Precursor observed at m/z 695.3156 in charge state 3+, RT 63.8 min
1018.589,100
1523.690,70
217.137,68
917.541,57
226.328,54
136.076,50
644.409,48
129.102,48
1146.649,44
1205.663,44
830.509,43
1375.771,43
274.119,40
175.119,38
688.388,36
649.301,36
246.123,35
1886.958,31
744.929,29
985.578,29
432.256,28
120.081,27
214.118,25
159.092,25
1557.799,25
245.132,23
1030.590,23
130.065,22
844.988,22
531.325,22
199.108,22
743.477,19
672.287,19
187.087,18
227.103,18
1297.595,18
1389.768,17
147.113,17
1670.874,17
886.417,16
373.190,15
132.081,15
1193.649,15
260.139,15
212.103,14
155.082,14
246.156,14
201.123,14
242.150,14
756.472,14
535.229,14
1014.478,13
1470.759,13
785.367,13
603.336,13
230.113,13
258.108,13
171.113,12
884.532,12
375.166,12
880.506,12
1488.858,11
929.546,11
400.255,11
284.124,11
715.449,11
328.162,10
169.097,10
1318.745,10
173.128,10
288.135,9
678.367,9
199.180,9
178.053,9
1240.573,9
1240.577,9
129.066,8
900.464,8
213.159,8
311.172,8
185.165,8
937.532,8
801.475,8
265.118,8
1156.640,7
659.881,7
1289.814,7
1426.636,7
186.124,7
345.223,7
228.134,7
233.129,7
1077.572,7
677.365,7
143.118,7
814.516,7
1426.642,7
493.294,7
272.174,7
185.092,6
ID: SWTWPEGPEQTLHC(+57.02)EAR - 0.99
Backbone bonds with an ion: 13 of 16 | Neutral mass: 2082.925 Da
Fragment annotation: imm(W) 159.09, y1 175.12, a2 246.12, y2 246.16, b2 274.12, b3 375.17, y4 535.23, y11^2+ 649.30, y5 672.29, y6 785.37, y7 886.42, y8 1014.48, y10 1240.57, y11 1297.60, y12 1426.64, y13 1523.69
Another precursor seems to contribute: MLQTSSVLVSGLR (2+, m/z 695.89): b2 245.13, y3 345.22, b3 373.19, y4 432.26, y5 531.33, y6 644.41, y7 743.48, y8 830.51, y9 917.54, y10 1018.59, y11 1146.65

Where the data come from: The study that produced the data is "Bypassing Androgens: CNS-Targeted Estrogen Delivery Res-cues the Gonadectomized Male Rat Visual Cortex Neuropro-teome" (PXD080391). Sample organism: Rattus norvegicus. The sample: strain: Brown Norway; material: visual cortex. The protease here was trypsin. The instrument in this experiment was Orbitrap Exploris 480.